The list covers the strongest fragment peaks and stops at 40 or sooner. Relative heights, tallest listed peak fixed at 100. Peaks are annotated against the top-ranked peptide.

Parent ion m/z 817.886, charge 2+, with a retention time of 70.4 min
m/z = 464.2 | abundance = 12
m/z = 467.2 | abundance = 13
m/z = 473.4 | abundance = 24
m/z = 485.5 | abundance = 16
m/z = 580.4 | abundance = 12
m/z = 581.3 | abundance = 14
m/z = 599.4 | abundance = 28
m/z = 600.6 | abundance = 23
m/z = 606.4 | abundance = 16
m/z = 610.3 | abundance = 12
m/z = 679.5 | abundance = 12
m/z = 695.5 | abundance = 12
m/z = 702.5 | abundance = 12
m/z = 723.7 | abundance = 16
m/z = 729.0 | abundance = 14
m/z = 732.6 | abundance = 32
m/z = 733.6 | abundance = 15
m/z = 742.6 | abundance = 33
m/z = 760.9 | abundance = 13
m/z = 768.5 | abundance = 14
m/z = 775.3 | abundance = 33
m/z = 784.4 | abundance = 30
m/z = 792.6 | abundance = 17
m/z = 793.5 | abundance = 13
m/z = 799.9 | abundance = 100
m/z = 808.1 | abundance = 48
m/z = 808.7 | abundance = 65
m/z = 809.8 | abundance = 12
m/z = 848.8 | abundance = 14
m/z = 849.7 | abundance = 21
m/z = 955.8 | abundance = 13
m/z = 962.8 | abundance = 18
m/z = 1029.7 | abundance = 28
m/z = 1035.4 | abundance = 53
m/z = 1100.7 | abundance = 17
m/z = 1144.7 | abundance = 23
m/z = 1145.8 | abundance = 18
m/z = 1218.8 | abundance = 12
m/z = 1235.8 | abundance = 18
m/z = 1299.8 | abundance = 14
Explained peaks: y4 = 464.2 | y6 = 606.4 | y7 = 792.6 | parent-H2O(2+) = 808.7 | b9 = 1029.7 | y9 = 1035.4 | b10 = 1100.7 | y11 = 1235.8 | b12 = 1299.8
Sequence: SALQSINEWAAQTTD
Posterior probability: 99%
Modifications: none | Calculated mass: 1633.7584 Da | Intensity explained: 27% | Species: Homo sapiens | Termini: one end was not made by the enzyme | Order not shown by the fragments: S1-Q4, S5-I6, N7-E8, T13-D15

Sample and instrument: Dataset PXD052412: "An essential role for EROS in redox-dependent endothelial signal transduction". Species sampled: Homo sapiens. The sample: strain: HUVEC; material: cells. Digestion protease: trypsin. Spectra were recorded on LTQ Orbitrap Elite using CID fragmentation. Fragment m/z values are accurate only to about 0.5.